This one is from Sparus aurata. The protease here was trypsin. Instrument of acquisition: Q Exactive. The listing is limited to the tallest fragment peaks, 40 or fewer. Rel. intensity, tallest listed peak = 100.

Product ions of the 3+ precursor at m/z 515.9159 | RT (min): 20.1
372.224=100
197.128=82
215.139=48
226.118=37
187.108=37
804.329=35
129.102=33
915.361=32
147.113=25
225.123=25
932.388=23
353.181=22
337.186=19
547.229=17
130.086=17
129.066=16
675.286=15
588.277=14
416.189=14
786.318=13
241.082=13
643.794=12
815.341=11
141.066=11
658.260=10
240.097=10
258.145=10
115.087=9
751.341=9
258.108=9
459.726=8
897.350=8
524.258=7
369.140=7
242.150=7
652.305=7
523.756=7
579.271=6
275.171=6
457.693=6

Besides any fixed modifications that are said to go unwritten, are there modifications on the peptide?
No reportable modification.

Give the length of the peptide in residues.
It has 13 residues.

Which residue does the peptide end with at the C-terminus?
Lysine, symbol K.

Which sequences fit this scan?
ELQEQMSRGDPQK [confident, 99%]

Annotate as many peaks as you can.
129.102,y1-H2O
130.086,y1-NH3
147.113,y1
215.139,a2
225.123,b2-H2O
258.145,y2-NH3
275.171,y2
353.181,b3-H2O
372.224,y3
416.189,internal SRGD
459.726,y8^2
523.756,y9^2
524.258,y9^2 13C
579.271,y10-H2O^2
588.277,y10^2
643.794,y11-NH3^2
652.305,y11^2

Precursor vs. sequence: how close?
Compared with the calculated m/z (515.9157), the error amounts to +0.4 ppm.

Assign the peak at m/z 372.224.
m/z 372.224 is identified as y3, representing the last 3 residues (PQK), charge 1+.

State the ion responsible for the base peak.
At m/z 372.224 the ion is y3, which denotes the last 3 residues (PQK), charge 1+.